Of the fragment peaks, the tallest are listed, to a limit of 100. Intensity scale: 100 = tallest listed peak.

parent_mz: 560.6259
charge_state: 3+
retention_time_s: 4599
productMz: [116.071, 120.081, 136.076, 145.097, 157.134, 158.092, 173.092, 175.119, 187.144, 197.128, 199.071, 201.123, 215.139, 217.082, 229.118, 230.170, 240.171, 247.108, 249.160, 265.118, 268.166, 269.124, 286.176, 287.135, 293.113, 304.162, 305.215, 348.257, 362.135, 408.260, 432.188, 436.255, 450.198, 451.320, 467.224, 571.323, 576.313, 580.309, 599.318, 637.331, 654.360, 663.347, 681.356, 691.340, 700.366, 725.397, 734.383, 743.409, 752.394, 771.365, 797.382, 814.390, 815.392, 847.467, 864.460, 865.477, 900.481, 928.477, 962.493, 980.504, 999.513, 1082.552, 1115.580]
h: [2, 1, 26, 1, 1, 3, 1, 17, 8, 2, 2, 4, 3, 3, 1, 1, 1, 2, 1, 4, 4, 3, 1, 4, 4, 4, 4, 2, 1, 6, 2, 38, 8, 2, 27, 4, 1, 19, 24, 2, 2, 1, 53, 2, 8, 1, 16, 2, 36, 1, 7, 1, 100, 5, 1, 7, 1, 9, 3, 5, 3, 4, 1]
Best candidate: [TMTpro]-MYTDLATIYER - 0.99
Calculated mass: 1678.8561 Da
Error: -0.1 ppm
Backbone bonds with an ion: 10 of 10
Residues whose order the peaks leave open: none
Assignments: [(136.076, "immonium Y"), (145.097, "internal-AT-28"), (158.092, "y1-17"), (173.092, "internal-AT"), (175.119, "y1"), (187.144, "internal-TI-28"), (197.128, "internal-TI-18"), (199.071, "internal-TD-18"), (201.123, "internal-DL-28"), (215.139, "internal-TI"), (217.082, "internal-TD"), (229.118, "internal-DL"), (247.108, "internal-YT-18"), (265.118, "internal-YT"), (268.166, "internal-LAT-18"), (286.176, "internal-LAT"), (287.135, "y2-17"), (293.113, "internal-YE"), (304.162, "y2"), (305.215, "intact tag"), (408.260, "a1"), (436.255, "b1"), (450.198, "y3-17"), (467.224, "y3"), (571.323, "a2"), (580.309, "y4"), (599.318, "b2"), (663.347, "y5-18"), (681.356, "y5"), (700.366, "b3"), (734.383, "y6-18"), (752.394, "y6"), (797.382, "b4-18"), (815.392, "b4"), (847.467, "y7-18"), (865.477, "y7"), (900.481, "a5"), (928.477, "b5"), (962.493, "y8-18"), (980.504, "y8"), (999.513, "b6"), (1082.552, "b7-18")]

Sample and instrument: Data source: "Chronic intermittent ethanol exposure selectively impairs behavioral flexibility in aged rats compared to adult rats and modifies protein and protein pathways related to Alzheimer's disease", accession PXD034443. Species of origin: Rattus norvegicus. Recorded for this sample: material: hippocampus; time: aged (70 weeks old at start); tmt mix: ethanol gavage and water gavage rats; fraction: 2. The sample was digested using trypsin. Tandem mass spectra were obtained on Q Exactive HF.